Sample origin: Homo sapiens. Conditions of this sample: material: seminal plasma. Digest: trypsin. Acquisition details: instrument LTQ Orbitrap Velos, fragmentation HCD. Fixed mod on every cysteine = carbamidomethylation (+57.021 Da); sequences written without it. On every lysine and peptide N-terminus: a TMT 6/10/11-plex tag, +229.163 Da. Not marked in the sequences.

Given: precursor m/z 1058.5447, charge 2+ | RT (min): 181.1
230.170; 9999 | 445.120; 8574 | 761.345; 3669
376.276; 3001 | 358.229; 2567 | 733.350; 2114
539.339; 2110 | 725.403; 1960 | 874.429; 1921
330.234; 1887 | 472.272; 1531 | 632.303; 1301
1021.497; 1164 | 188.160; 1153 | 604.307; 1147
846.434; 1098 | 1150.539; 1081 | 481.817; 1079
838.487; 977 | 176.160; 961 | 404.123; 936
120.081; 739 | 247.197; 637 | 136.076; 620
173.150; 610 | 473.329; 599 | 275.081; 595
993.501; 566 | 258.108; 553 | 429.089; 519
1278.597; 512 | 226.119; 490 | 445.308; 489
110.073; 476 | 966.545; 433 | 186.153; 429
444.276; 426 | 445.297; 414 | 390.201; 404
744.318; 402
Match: QNCELFEQLGEYK (99%)
Error: +1.7 ppm; Matched intensity: 73%; Bonds covered: 11 of 12; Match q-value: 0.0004; Protein's organism: Homo sapiens; Order not shown by the fragments: G10-E11
What each peak is:
- imm. F, 120.081
- imm. Y, 136.076
- tag ion, 230.170
- EQ internal, 258.108
- NC internal, 275.081
- a1, 330.234
- b1, 358.229
- y1, 376.276
- ELF internal, 390.201
- NCE internal, 404.123
- a2, 444.276
- b2, 472.272
- y2, 539.339
- a3, 604.307
- b3, 632.303
- y4, 725.403
- a4, 733.350
- b4-NH3, 744.318
- b4, 761.345
- y5, 838.487
- a5, 846.434
- b5, 874.429
- y6, 966.545
- a6, 993.501
- b6, 1021.497
- b7, 1150.539
- b8, 1278.597